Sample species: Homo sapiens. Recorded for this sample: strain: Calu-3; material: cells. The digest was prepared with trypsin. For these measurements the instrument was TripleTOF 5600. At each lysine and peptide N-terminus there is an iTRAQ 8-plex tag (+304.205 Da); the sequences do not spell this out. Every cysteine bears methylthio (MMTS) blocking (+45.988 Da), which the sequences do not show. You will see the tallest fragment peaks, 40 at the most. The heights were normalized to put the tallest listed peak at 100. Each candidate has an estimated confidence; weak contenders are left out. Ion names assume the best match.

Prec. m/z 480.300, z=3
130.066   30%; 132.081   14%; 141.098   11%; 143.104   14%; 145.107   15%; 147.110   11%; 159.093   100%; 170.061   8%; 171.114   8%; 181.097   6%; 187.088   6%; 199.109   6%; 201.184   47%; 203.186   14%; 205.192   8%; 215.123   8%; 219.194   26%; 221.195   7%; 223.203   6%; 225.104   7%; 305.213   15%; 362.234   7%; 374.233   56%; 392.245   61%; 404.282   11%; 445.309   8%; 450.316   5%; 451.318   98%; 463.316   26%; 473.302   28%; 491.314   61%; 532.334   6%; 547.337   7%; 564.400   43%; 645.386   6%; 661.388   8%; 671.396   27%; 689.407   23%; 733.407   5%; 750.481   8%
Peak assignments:
  451.32 y1+ +K
  564.40 y2+ +L
  750.48 y3+ +W
  392.25 b1+ +S
  491.31 b2+ +V
  689.41 b4+ +PT
  473.30 b2-H2O+
  671.40 b4-H2O+
  463.32 a2+
  171.11 internal PT-CO
  181.10 internal PT-H2O
  199.11 internal PT
  159.09 imm W
  305.21 cleaved tag
Candidates, best first: {"SVPTWLK": "99%"}
Molecular formula: C54[13C]14H111N15[15N]2O16
Bonds covered: 5 of 6
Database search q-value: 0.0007
Protein match: Small ribosomal subunit protein uS15 (RPS13, P62277)
Protein's organism: Homo sapiens
Residues the ladder does not order: P3-T4